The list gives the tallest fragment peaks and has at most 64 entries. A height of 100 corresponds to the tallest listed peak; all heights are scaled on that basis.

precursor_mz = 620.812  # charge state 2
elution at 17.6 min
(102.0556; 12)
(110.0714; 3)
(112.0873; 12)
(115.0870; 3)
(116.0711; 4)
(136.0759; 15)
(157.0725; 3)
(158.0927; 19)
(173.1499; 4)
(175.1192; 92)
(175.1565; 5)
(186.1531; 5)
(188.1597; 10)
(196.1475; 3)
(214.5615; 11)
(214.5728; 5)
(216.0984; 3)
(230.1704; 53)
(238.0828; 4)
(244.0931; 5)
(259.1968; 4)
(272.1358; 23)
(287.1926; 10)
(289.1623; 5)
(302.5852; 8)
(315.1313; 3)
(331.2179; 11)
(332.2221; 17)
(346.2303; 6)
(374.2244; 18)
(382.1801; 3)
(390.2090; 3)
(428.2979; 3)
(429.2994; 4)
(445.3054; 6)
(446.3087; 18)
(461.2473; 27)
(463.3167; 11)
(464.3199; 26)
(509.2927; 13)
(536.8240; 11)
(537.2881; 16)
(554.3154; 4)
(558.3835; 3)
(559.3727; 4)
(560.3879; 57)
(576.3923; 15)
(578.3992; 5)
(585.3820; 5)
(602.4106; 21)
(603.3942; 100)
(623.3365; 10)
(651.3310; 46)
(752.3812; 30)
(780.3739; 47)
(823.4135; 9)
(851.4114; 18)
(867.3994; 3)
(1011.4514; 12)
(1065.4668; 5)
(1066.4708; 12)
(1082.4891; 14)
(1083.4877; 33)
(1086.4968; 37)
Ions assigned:
* 175.1192 = y1+ +R
* 289.1623 = y2+ +N
* 390.2090 = y3+ +T
* 461.2473 = y4+ +A
* 867.3994 = y7+ +YNE
* 287.1926 = b1+ +(+229.16)-G
* 374.2244 = b2+ +S
* 537.2881 = b3+ +Y
* 651.3310 = b4+ +N
* 780.3739 = b5+ +E
* 851.4114 = b6+ +A
* 158.0927 = y1-NH3+
* 272.1358 = y2-NH3+
* 259.1968 = a1+
* 346.2303 = a2+
* 509.2927 = a3+
* 623.3365 = a4+
* 752.3812 = a5+
* 823.4135 = a6+
* 315.1313 = NEA internal
* 102.0556 = imm. E
* 112.0873 = imm. R-NH3
* 136.0759 = imm. Y
* 230.1704 = tag ion
First choice: (+229.16)-GSYNEATNR [99%]
Molecular formula: C48[13C]4H82N15[15N]O19
Matched intensity: 49%
Backbone bonds with an ion: 8 of 8
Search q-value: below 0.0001
Protein match: Sialidase-2 (Neu2, Q9JMH3)
Location: 57-65

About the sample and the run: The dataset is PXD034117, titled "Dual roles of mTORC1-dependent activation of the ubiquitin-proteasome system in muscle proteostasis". Source organism: Mus musculus. Recorded for this sample: material: skeletal muscle. Protease: trypsin. Measured on Q Exactive HF.